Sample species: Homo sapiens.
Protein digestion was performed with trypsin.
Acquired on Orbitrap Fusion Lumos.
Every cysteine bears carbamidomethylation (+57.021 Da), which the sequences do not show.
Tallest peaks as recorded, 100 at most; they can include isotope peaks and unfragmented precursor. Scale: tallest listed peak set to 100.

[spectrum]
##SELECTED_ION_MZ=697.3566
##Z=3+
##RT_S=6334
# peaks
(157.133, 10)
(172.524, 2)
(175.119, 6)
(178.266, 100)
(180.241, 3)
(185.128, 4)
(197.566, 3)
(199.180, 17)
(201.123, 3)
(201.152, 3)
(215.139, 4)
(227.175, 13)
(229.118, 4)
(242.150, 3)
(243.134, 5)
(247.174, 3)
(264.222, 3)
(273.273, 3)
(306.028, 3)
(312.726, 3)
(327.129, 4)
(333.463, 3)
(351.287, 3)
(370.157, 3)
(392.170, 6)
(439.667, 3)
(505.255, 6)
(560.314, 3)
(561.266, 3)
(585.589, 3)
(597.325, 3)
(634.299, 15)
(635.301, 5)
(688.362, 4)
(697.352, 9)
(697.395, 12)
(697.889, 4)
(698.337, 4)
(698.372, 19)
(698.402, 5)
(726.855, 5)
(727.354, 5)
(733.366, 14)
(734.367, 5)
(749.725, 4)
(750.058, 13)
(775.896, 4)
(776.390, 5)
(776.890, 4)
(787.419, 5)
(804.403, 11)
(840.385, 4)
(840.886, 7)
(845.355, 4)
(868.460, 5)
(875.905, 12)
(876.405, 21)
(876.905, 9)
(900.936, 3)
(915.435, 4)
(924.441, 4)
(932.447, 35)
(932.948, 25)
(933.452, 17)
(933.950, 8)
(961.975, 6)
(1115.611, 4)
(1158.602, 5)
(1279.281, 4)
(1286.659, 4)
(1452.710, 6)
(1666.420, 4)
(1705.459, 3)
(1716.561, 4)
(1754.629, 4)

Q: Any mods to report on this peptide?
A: Yes, it has oxidation on M8.

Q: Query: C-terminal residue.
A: R = arginine.

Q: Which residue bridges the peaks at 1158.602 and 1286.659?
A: The two peaks differ by 128.057; this matches glutamine (Q), residue mass 128.059.

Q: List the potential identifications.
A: LLLAWREM[+15.9949]EQAVELCGR (95%)

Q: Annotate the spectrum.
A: 175.12 -> y_1; 392.17 -> y_3; 505.26 -> y_4; 634.30 -> y_5; 733.37 -> y_6; 804.40 -> y_7; 840.39 -> y_13++; 875.91 -> y_14++; 227.18 -> b_2; 1158.60 -> b_9; 1286.66 -> b_10; 915.44 -> y_8-NH3; 199.18 -> a_2; 697.35 -> precursor+++; 635.30 -> y_5 M+1; 734.37 -> y_6 M+1; 840.89 -> y_13++ M+1; 876.41 -> y_14++ M+1; 876.91 -> y_14++ M+2

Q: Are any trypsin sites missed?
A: No cut occurred after R6, so the count is 1.

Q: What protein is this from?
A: Inhibitor of nuclear factor kappa-B kinase subunit beta (IKBKB, O14920), residues 510 to 526.